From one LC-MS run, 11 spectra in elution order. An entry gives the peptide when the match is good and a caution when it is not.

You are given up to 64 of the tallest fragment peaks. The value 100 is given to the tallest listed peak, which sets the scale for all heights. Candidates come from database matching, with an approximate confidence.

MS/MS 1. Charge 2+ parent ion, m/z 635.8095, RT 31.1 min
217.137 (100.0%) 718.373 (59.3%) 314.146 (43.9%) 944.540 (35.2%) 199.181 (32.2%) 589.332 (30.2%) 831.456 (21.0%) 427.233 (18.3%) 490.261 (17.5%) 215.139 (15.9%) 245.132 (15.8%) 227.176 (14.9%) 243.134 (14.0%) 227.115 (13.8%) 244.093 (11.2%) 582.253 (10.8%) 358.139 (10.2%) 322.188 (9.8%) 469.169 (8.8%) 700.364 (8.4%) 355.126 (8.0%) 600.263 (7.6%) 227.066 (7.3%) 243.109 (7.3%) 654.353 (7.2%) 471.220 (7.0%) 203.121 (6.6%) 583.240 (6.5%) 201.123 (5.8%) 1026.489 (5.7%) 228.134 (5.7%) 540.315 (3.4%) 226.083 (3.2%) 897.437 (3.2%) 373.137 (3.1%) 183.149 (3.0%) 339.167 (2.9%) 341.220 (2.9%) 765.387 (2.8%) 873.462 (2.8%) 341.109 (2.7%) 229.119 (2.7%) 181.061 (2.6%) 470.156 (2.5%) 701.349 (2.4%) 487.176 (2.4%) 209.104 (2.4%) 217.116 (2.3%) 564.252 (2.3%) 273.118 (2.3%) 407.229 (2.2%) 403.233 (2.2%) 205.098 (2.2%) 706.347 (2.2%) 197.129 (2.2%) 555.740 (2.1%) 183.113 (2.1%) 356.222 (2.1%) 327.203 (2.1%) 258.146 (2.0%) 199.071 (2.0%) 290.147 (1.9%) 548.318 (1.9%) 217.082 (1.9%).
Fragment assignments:
209.104 → y2-18
217.137 → a2
227.115 → y2
245.132 → b2
314.146 → y3
341.220 → int(NLI)
355.126 → int(EDQ-18)
373.137 → int(EDQ)
427.233 → y4
471.220 → int(DQNL)
487.176 → int(EDQN)
540.315 → y5
654.353 → y6
765.387 → y7-17
897.437 → y8
1026.489 → y9
Plausible peptides:
1. MLEDQNLISAH (prob. 0.99)
Precursor neutral mass: 1269.604 Da
Order not shown by the fragments: M1-L2, D4-Q5, A10-H11

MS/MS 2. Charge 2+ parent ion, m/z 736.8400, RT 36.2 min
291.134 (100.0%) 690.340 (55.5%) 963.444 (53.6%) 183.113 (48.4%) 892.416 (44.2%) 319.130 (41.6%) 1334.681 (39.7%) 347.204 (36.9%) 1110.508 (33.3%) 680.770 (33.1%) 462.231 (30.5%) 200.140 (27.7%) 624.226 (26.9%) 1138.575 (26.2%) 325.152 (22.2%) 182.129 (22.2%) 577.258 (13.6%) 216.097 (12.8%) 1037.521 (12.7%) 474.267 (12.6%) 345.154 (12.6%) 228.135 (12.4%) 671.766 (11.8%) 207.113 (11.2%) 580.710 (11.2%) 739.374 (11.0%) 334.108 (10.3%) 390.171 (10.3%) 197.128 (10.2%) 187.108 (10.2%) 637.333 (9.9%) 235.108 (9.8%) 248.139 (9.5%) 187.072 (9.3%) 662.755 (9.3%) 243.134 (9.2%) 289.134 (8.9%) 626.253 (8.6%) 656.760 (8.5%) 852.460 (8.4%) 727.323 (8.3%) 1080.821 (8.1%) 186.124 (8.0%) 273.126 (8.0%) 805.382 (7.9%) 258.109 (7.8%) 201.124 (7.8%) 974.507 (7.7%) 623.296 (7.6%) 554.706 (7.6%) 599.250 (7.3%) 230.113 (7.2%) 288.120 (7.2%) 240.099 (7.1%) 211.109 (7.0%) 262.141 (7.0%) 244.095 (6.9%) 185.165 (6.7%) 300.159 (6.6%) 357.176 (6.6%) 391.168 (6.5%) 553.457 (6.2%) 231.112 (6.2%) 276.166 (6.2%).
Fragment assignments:
207.113 → a2
235.108 → b2
276.166 → y2
288.120 → int(DAT)
345.154 → b3-18
347.204 → y3
462.231 → y4
577.258 → y5
690.340 → y6
963.444 → y9
1110.508 → y10
Plausible peptides:
1. FSQFASDLDDATR (prob. 0.99)
Precursor neutral mass: 1471.665 Da
Order not shown by the fragments: F1-S2, A5-D7, T12-R13

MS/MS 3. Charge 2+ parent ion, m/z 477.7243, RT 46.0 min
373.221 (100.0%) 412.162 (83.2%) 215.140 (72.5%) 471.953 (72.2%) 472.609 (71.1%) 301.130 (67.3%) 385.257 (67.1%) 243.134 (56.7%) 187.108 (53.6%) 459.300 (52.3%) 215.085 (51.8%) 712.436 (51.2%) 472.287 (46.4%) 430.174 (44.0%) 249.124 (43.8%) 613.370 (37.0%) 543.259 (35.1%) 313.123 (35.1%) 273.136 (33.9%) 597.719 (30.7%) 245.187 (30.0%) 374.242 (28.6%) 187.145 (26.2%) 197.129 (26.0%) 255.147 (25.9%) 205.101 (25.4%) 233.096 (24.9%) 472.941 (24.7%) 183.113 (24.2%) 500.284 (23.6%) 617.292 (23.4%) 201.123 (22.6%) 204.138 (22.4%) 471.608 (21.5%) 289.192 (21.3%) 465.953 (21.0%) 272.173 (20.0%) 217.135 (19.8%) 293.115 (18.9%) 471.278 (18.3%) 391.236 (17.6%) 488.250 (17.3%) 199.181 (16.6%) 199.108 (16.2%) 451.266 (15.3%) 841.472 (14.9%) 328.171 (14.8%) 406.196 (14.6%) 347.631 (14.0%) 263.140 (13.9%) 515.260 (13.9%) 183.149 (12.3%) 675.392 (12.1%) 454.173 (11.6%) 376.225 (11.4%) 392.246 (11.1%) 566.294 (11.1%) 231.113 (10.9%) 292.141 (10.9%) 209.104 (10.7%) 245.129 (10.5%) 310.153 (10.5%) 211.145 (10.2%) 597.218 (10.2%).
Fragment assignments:
249.124 → y2-64
273.136 → a2
301.130 → b2
313.123 → y2
412.162 → b3-18
430.174 → b3
515.260 → a4
543.259 → b4
Plausible peptides:
1. HYEIVFM(ox) (prob. 0.95)
Precursor neutral mass: 953.434 Da
Order not shown by the fragments: H1-Y2, F6-M7

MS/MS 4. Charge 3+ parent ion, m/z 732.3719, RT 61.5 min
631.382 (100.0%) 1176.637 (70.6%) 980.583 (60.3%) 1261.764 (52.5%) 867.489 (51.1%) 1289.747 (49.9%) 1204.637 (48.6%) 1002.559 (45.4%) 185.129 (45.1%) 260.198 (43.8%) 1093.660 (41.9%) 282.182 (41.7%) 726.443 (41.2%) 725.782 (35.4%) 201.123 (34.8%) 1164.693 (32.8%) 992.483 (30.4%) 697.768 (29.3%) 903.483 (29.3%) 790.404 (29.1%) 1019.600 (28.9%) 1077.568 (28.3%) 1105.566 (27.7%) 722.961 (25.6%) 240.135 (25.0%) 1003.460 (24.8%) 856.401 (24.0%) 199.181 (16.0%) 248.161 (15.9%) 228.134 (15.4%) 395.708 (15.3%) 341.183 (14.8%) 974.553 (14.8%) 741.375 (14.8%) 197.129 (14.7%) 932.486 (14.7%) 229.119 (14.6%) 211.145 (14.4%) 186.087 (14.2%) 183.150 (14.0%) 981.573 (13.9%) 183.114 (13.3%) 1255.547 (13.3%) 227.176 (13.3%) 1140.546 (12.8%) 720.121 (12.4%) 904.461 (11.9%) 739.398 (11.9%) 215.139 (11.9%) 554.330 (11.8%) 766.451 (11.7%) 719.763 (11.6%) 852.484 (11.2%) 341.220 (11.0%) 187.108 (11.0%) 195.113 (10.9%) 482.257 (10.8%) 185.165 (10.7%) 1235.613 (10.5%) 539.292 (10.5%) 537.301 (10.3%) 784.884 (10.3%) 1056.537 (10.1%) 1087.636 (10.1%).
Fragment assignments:
185.129 → b2
248.161 → y2
482.257 → y4
741.375 → y7
784.884 → y14^2
856.401 → y8
904.461 → y17-18^2
1003.460 → y9
1140.546 → y10
1255.547 → y11
Plausible peptides:
1. LAGQSGISLIDHFDTSAYATK (prob. 0.90)
Precursor neutral mass: 2194.094 Da
Order not shown by the fragments: L1-A2, G3-I7, S8-I10, T15-A17, Y18-A19, T20-K21

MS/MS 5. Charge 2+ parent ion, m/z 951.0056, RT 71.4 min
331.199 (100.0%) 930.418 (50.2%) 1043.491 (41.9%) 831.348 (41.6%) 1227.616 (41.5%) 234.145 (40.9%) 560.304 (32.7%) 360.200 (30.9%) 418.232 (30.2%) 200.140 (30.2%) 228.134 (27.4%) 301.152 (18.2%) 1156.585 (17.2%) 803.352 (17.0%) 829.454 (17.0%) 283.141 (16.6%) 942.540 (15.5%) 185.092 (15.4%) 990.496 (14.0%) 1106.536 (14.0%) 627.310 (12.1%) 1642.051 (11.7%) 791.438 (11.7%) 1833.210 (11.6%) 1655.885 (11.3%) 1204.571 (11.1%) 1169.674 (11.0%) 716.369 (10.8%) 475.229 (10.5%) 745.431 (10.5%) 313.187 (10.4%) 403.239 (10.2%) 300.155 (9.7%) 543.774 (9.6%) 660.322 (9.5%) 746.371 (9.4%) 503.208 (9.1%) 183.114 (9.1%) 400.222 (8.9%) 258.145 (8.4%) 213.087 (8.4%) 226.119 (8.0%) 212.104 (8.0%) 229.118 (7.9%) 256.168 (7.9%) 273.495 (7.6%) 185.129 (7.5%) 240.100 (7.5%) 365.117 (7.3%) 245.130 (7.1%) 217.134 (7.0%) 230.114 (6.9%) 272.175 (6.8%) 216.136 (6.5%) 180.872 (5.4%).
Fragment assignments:
185.092 → int(SP)
185.129 → int(LA)
212.104 → int(TQ-18)
216.136 → y2-18
230.114 → int(TQ)
234.145 → y2
256.168 → int(AIA)
283.141 → b3-18
301.152 → b3
313.187 → y3-18
331.199 → y3
400.222 → y4-18
418.232 → y4
560.304 → y6
791.438 → y15-18^2
803.352 → a7
831.348 → b7
930.418 → b8
1043.491 → b9
1156.585 → b10
1227.616 → b11
Plausible peptides:
1. ATQMFDHVILAIAASPSK via the M+1 peak (prob. 0.99)
Precursor neutral mass: 1899.997 Da (M+1 peak)
Order not shown by the fragments: A1-Q3, M4-H7, S17-K18

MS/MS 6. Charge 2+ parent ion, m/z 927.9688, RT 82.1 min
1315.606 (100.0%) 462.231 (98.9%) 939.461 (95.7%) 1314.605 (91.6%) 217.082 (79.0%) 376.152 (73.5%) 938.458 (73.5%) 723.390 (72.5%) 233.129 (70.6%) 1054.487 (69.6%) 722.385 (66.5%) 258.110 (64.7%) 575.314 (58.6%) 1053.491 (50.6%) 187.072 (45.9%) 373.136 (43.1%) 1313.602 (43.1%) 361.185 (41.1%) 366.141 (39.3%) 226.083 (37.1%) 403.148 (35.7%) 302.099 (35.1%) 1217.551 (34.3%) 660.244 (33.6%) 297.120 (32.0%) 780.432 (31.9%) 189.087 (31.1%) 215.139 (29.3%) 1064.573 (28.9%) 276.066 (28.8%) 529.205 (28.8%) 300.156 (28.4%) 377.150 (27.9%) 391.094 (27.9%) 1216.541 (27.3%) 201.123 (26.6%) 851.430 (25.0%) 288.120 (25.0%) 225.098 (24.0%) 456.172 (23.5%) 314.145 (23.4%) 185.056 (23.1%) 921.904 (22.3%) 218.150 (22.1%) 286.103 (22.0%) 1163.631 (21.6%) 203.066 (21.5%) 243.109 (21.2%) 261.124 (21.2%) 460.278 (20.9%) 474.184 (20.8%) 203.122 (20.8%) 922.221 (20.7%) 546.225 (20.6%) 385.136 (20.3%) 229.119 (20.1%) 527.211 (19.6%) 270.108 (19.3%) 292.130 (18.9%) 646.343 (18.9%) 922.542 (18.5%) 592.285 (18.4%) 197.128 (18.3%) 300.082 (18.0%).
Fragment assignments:
201.123 → y2-17
218.150 → y2
225.098 → b2-18
226.083 → b2-17
243.109 → b2
297.120 → b3-17
314.145 → b3
460.278 → y4
546.225 → b5-18
575.314 → y5
646.343 → y6
1064.573 → y10
1163.631 → y11
Plausible peptides:
1. QNASYQVAAYLADEIAK (prob. 0.90)
Precursor neutral mass: 1853.923 Da
Order not shown by the fragments: Q1-N2, S4-Q6, A8-L11, E14-I15, A16-K17

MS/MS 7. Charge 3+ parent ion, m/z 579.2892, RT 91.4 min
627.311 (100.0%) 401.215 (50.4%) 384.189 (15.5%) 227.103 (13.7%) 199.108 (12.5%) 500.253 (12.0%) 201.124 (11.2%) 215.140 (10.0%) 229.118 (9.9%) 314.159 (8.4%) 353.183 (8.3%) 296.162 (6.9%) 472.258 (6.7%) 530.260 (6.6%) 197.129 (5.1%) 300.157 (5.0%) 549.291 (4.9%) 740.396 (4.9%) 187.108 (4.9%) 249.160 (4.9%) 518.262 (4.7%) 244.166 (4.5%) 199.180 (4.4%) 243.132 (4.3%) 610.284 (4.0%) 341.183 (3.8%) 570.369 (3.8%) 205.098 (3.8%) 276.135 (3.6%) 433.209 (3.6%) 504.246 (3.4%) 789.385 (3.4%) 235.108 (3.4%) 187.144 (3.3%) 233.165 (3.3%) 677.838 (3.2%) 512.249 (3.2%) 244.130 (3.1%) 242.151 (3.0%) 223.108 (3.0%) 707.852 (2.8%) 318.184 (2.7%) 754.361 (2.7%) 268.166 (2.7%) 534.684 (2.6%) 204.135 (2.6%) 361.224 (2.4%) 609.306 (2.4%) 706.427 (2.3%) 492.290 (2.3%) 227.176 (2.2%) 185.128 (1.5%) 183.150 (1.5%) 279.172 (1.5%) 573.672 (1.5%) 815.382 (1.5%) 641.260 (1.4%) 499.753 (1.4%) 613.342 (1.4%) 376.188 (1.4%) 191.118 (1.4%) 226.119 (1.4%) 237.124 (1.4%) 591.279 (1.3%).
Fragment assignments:
185.128 → int(LA)
199.108 → int(PE-28)
201.124 → int(LD-28)
205.098 → int(GF)
215.140 → a2
227.103 → int(PE)
229.118 → int(LD)
242.151 → int(LAG)
243.132 → b2
276.135 → int(AGF)
296.162 → b3-18
314.159 → y5^2
318.184 → int(GFL)
353.183 → b4-18
376.188 → int(FLD)
384.189 → y3-17
401.215 → y3
433.209 → int(GFLD)
500.253 → b5-18
512.249 → y4-18
518.262 → b5
530.260 → y4
609.306 → y5-18
610.284 → y5-17
613.342 → b6-18
627.311 → y5
740.396 → y6
Plausible peptides:
1. ELAGFLDSYIPEPER (prob. 0.90)
Precursor neutral mass: 1734.846 Da
Order not shown by the fragments: E1-L2, A3-F5, L6-Y9, P13-R15

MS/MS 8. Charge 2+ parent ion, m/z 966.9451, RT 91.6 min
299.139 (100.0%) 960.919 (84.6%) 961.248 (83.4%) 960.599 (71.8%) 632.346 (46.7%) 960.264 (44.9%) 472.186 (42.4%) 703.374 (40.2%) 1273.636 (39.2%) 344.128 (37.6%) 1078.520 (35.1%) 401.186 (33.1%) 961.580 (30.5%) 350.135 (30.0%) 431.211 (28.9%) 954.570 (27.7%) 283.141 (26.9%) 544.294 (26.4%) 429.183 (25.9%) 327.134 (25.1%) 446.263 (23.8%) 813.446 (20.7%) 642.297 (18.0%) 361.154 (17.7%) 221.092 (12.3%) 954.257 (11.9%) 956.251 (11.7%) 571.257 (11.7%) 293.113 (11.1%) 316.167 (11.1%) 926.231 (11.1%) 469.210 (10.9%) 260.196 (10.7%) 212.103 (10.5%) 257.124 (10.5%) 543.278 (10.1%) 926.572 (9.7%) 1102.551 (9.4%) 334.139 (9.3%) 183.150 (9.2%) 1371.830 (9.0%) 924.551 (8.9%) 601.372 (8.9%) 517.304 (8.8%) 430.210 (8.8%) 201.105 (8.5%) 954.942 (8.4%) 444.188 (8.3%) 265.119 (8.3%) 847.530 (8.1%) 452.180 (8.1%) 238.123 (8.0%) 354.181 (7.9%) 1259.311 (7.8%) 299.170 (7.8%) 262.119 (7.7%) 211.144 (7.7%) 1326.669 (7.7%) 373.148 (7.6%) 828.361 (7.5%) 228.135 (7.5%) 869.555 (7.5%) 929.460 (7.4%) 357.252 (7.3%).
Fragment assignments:
260.196 → y2
299.139 → a2
299.170 → int(QVA)
327.134 → b2
334.139 → int(EGF)
344.128 → int(PMD)
350.135 → int(YEG)
444.188 → int(AWGE)
446.263 → y4
472.186 → int(PMDQ)
571.257 → int(PMDQV)
632.346 → y5
642.297 → int(PMDQVA)
703.374 → y6
1273.636 → y11
Plausible peptides:
1. YYEGFPMDQVAWGEIK (prob. 0.85)
2. none of these (prob. 0.15)
Precursor neutral mass: 1931.876 Da
Order not shown by the fragments: E3-F5, P6-V10, G13-E14, I15-K16

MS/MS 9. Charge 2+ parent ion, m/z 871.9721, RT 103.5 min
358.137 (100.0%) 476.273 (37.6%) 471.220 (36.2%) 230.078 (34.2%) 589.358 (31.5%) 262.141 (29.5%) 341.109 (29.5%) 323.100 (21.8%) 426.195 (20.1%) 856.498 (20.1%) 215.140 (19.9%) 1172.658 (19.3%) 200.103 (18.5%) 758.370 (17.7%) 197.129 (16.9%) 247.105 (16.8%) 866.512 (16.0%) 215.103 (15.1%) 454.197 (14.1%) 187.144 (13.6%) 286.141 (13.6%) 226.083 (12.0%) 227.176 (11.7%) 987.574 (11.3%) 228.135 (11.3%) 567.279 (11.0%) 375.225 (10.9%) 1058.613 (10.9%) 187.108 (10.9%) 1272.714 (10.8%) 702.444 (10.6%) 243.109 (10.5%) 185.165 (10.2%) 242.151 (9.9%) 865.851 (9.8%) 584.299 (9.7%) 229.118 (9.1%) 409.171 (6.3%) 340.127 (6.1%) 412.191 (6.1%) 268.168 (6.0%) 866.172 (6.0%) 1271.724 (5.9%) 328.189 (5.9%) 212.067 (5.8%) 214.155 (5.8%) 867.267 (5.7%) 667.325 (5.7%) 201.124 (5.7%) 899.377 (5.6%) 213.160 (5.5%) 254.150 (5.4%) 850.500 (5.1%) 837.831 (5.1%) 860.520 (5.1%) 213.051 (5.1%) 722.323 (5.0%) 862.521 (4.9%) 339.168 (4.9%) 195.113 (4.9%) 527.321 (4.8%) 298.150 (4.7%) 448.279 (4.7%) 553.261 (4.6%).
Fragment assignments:
185.165 → int(LV-28)
187.144 → int(LT-28)
197.129 → int(LT-18)
201.124 → int(DL-28)
212.067 → b2-18
213.051 → b2-17
213.160 → int(LV)
214.155 → int(QL-28)
215.140 → int(LT)
227.176 → int(LL)
229.118 → int(DL)
230.078 → b2
242.151 → int(QL)
243.109 → int(NQ)
262.141 → y2
286.141 → int(GDL)
340.127 → b3-18
341.109 → b3-17
358.137 → b3
375.225 → y3
454.197 → b4-17
471.220 → b4
476.273 → y4
553.261 → b5-17
589.358 → y5
702.444 → y6
987.574 → y9
1058.613 → y10
1172.658 → y11
1271.724 → y12
Plausible peptides:
1. DNQLVNAGDLLLTIDK via the M+1 peak (prob. 0.99)
Precursor neutral mass: 1741.930 Da (M+1 peak)
Order not shown by the fragments: D1-N2, G8-L10, D15-K16

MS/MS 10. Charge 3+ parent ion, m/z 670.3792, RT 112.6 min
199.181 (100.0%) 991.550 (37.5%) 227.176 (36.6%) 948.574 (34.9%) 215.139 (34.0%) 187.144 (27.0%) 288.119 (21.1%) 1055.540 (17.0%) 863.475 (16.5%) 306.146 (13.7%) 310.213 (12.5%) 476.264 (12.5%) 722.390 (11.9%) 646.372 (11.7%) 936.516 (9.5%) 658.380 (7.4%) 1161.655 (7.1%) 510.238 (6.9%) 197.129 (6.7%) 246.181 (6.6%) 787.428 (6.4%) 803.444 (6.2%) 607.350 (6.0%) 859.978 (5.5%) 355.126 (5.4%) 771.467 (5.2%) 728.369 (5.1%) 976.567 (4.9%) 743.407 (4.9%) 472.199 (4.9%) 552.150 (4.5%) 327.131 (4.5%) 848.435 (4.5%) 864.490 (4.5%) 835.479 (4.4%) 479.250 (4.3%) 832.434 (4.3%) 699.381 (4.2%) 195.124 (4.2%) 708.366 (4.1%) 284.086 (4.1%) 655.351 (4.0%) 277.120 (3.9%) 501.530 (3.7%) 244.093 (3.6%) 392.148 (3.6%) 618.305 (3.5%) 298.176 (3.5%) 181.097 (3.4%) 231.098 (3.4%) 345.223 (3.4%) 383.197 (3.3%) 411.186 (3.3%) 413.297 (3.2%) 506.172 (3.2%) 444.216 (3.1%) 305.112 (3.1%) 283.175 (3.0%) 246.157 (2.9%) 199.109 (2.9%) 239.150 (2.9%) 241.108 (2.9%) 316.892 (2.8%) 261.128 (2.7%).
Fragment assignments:
199.181 → a2
227.176 → b2
246.181 → y2
607.350 → y5
658.380 → y6-64
728.369 → y13^2
863.475 → b8
936.516 → y8
948.574 → a9
976.567 → b9
Plausible peptides:
1. LIITITEGIPTLDM(ox)LTVK with a sodium ion in place of a proton (+21.982 Da); the site is not settled (prob. 0.30)
2. none of these (prob. 0.70)
Precursor neutral mass: 2008.116 Da

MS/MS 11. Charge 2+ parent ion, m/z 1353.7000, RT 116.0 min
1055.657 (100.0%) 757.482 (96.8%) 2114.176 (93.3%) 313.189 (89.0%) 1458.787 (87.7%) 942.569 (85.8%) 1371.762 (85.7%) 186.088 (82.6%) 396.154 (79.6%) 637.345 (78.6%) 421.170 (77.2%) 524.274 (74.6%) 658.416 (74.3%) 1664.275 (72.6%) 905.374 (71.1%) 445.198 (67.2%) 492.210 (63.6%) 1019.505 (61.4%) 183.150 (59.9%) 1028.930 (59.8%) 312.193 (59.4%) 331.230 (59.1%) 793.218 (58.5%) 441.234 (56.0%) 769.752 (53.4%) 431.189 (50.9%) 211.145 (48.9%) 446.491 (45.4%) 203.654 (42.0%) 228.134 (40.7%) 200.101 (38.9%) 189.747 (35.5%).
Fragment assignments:
312.193 → int(PIT)
331.230 → y3
431.189 → b5
441.234 → int(PITE)
658.416 → y6
757.482 → y7
942.569 → y9
1055.657 → y10
1371.762 → y14
1458.787 → y15
Plausible peptides:
1. STNAGYPITETLSGSGDLGQVLVDAIK (prob. 0.90)
Precursor neutral mass: 2705.385 Da
Order not shown by the fragments: S1-G5, Y6-L12, G14-D17, G19-Q20, L22-D24, A25-K27

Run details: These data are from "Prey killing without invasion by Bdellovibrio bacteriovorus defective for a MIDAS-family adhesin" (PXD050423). Proteomics of empty E. coli prey bdelloplasts left after predation by a Bdellovibrio bacteriovorus mutant lacking the MIDAS adhesin gene bd0875. The aim was to show that predator proteins secreted during failed invasion remain in the dead prey. A single enriched sample was analysed. Recorded for this sample: organism: Escherichia coli prey with Bdellovibrio bacteriovorus predator; strain: B. bacteriovorus HD100 Δbd0875 on E. coli S17-1; material: empty bdelloplasts enriched by Percoll gradient; genotype: predator deletion of bd0875 (MIDAS adhesin). Digestion of the proteins employed trypsin. Spectra were acquired by HCD fragmentation; the instrument was Q Exactive.